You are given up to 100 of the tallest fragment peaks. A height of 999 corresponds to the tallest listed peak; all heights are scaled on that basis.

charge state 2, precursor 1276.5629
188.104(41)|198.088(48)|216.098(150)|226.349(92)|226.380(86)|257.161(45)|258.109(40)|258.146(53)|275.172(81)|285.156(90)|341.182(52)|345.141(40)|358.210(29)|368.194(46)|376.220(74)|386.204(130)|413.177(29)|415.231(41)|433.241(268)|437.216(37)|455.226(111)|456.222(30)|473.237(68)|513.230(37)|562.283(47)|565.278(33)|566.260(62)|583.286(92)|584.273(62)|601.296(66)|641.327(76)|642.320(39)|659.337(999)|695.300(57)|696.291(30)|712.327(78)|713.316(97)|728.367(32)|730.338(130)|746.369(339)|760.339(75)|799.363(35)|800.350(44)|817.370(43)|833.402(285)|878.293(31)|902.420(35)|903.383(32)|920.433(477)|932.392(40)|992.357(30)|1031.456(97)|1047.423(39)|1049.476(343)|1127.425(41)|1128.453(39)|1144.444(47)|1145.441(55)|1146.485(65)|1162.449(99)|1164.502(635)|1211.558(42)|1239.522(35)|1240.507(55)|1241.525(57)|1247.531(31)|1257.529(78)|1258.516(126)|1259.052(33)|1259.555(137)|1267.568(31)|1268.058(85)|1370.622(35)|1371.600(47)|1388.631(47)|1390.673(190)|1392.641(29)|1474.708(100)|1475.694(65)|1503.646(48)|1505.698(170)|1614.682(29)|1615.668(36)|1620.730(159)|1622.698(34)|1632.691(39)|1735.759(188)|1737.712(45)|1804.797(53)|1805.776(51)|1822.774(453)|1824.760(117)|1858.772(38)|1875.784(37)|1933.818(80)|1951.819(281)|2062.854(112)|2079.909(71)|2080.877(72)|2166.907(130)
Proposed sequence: GLNTSQESDDDILDESSSPEGTQK
Chance of being right: 0.99
Not ruled out: none
Chemical formula: C101H162N28O49 | Calculated mass: 2551.1045 Da | Mass error: +2.6 ppm | Matched intensity: 80% | Cleavages seen: 19 of 23 | Source protein: Rho guanine nucleotide exchange factor 16 (ARHGEF16, Q5VV41) | Position in protein: 223-246 | Organism: Homo sapiens | Stretches of unproven order: G1-N3, Q23-K24
Assigned peaks: 188.104 is int(NT-CO), 198.088 is int(NT-H2O), 216.098 is int(NT), 257.161 is a3, 258.109 is int(QE), 258.146 is y2-NH3, 275.172 is y2, 285.156 is b3, 345.141 is int(SQE), 358.210 is y3-H2O, 368.194 is b4-H2O, 376.220 is y3, 386.204 is b4, 415.231 is y4-H2O, 433.241 is y4, 455.226 is b5-H2O, 473.237 is b5, 513.230 is int(PEGTQ), 562.283 is y5, 583.286 is b6-H2O, 584.273 is b6-NH3, 601.296 is b6, 641.327 is y6-H2O, 659.337 is y6, 712.327 is b7-H2O, 713.316 is b7-NH3, 730.338 is b7, 746.369 is y7, 799.363 is b8-H2O, 800.350 is b8-NH3, 817.370 is b8, 833.402 is y8, 902.420 is y9-H2O, 903.383 is y17-NH3++, 920.433 is y9, 932.392 is b9, 1047.423 is b10, 1049.476 is y10, 1144.444 is b11-H2O, 1145.441 is b11-H2O isotope, 1146.485 is y11-H2O, 1162.449 is b11, 1164.502 is y11, 1257.529 is b12-H2O, 1258.516 is b12-NH3, 1268.058 is prec-NH3++, 1371.600 is b13-NH3, 1388.631 is b13, 1390.673 is y13, 1503.646 is b14, 1505.698 is y14, 1614.682 is b15-H2O, 1615.668 is b15-NH3, 1620.730 is y15, 1632.691 is b15, 1735.759 is y16, 1822.774 is y17, 1875.784 is b18-H2O, 1933.818 is y18-H2O, 1951.819 is y18, 2062.854 is y19-NH3, 2166.907 is y20

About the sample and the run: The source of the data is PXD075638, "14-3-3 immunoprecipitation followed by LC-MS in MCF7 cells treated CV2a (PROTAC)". The sample was taken from Homo sapiens. The study tests whether a molecular glue-based PROTAC (CV2a), linking a 14-3-3/ERα stabilizer to a VHL ligand, stabilizes the 14-3-3/ERα complex in cells. MCF7 cells were treated with vehicle (DMSO) or 10 µM CV2a for 6 or 24 h, and endogenous 14-3-3 was immunoprecipitated and its interactors were profiled by label-free LC-MS/MS. Sample conditions: strain: MCF7; material: cells; extract: pan-14-3-3 immunoprecipitation. The sample was digested using trypsin. Fragment spectra were generated by HCD and measured on Orbitrap Exploris 480.